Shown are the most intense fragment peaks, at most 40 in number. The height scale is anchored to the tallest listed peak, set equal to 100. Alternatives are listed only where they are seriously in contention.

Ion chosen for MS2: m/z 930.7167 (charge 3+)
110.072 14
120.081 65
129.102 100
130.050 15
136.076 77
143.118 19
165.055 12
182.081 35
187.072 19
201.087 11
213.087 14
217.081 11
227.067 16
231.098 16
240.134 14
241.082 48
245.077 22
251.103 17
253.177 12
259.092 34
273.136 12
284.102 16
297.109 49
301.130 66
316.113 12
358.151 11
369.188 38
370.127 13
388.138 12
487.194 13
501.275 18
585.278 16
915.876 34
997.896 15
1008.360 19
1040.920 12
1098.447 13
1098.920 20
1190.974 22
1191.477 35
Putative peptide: YHGEYQDDYPRDYQYSDQGIDY, probability 90%
Modified residues: none; Chemical formula: C124H160N30O45; Error: +4.6 ppm; Matched intensity: 41%; Cleavages seen: 8 of 21; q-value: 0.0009; Protein: Calponin-3 (CNN3, Q15417); Protein's organism: Homo sapiens; Residues the ladder does not order: Y1-H2, Y5-Q14, Y15-S16, D17-G19
Fragment ions: 136.076: Y immonium | 301.130: b2 | 297.109: y2 | 369.188: internal PRD | 1191.477: b19(2+)+i | 182.081: y1 | 915.876: b14(2+) | 1190.974: b19(2+) | 110.072: H immonium | 487.194: b4 | 1040.920: b16(2+) | 273.136: a2 | 358.151: b3

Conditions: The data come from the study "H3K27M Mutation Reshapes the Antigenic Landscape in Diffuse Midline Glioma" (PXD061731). Sample from Homo sapiens. The sample: strain: BT245; material: cells; genotype: H3K27M knockout (mutant H3F3A allele disrupted); health: diffuse midline glioma, H3K27-altered; treatment: untreated; medium: tumour stem medium; extract: HLA class I immunoprecipitation (W6/32). Data were acquired on peptides that had not been treated with a protease. Measured on Orbitrap Exploris 480 (HCD).